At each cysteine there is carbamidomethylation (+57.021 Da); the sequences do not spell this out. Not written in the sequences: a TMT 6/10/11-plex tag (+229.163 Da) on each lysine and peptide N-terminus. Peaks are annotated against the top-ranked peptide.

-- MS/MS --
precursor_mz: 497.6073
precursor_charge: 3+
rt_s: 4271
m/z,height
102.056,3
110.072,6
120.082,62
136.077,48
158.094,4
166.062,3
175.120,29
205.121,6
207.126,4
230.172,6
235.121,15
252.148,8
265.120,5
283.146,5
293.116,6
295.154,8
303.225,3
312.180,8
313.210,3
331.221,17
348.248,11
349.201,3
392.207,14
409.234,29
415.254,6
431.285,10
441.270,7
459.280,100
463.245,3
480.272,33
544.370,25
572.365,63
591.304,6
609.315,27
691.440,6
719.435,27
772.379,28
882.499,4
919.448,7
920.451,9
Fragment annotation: 102.056 (imm E), 110.072 (imm H), 120.082 (imm F), 136.077 (imm Y), 158.094 (y1-17), 175.120 (y1), 205.121 (y3^2), 207.126 (int(PH-28)), 230.172 (intact tag), 235.121 (int(PH)), 265.120 (int(YE-28)), 293.116 (int(YE)), 295.154 (y2-17), 303.225 (a1), 312.180 (y2), 331.221 (b1), 392.207 (y3-17), 409.234 (y3), 431.285 (a2), 441.270 (b2-18), 459.280 (b2), 463.245 (y4-17), 480.272 (y4), 544.370 (a3), 572.365 (b3), 591.304 (y5-18), 609.315 (y5), 691.440 (a4), 719.435 (b4), 772.379 (y6), 882.499 (b5), 919.448 (y7)
Top candidate: TQIFYEAPHR
Match probability: 0.99
Backbone bonds with an ion: 9 of 9
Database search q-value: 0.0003
Protein match: Ribosomal RNA small subunit methyltransferase I (rsmI, B8FY28)
Organism: Desulfitobacterium hafniense

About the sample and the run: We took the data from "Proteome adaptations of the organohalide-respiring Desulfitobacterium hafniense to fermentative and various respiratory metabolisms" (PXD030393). This sample is of Desulfitobacterium hafniense DCB-2 origin. Conditions of this sample: strain: DCB-2; material: cells; extract: OFF-Gel peptide fraction; fraction: 10. The enzyme used for digestion was trypsin. The mass spectrometer used was Orbitrap Fusion Lumos, with HCD as the fragmentation method.